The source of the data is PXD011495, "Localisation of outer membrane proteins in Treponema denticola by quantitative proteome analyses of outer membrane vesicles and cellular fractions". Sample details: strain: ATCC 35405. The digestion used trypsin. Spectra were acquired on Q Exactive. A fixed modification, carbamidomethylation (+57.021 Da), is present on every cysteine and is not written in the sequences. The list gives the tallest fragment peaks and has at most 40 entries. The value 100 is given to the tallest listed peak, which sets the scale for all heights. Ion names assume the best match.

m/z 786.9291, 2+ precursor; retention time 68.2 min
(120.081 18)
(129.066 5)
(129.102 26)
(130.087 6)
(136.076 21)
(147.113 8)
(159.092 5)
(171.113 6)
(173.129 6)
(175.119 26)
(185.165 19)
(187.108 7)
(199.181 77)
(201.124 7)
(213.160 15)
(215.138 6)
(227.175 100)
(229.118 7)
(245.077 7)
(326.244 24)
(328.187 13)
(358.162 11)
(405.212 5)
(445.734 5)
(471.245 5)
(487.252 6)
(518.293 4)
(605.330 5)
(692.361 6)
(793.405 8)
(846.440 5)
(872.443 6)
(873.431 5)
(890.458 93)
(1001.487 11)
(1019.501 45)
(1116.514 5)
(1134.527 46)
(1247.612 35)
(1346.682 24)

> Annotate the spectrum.
173.129 [int(SL-CO)], 175.119 [y1], 185.165 [int(IV-CO)], 199.181 [a2], 201.124 [int(SL)], 213.160 [int(IV)], 215.138 [int(LT)], 227.175 [b2], 229.118 [int(LD)], 245.077 [int(DE)], 326.244 [b3], 328.187 [int(VLD)], 358.162 [int(LDE)], 405.212 [y3], 445.734 [y8++], 518.293 [y4], 605.330 [y5], 692.361 [y6], 793.405 [y7], 872.443 [y8-H2O], 873.431 [y8-NH3], 890.458 [y8], 1001.487 [y9-H2O], 1019.501 [y9], 1116.514 [y10-H2O], 1134.527 [y10], 1247.612 [y11], 1346.682 [y12]

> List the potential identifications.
{"LIVLDEPTSSLTER": 0.99}